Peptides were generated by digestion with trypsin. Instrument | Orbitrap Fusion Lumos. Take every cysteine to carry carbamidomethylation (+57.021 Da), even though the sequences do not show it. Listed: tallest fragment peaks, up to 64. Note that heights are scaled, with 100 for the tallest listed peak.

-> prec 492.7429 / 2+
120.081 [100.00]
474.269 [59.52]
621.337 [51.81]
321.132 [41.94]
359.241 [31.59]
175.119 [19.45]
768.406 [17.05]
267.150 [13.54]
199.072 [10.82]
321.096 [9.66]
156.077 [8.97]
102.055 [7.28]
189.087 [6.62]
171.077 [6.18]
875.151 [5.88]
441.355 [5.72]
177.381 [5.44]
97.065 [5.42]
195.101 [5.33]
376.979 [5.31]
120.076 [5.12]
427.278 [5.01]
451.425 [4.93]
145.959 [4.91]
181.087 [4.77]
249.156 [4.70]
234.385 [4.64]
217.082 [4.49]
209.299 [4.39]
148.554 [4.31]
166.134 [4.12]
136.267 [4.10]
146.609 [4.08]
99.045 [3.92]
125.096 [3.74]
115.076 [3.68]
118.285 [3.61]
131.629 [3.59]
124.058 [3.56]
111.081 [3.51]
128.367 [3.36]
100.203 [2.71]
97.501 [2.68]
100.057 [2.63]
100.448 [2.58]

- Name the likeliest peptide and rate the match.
  ESFFDALR
Match probability: 0.99

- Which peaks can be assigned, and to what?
  y1 175.119
y3 359.241
y4 474.269
y5 621.337
y6 768.406
b2 217.082
b2-H2O 199.072
a1 102.055
a2 189.087
imm F 120.081

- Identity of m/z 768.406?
  The ion y6 gives the peak at m/z 768.406; it corresponds to the last 6 residues (FFDALR), charge 1+.

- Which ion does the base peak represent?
  That's imm F at m/z 120.081, in other words the immonium ion of phenylalanine.

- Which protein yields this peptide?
  Uncharacterized protein (PBANKA_1317900, A0A509ARN9), residues 526 to 533.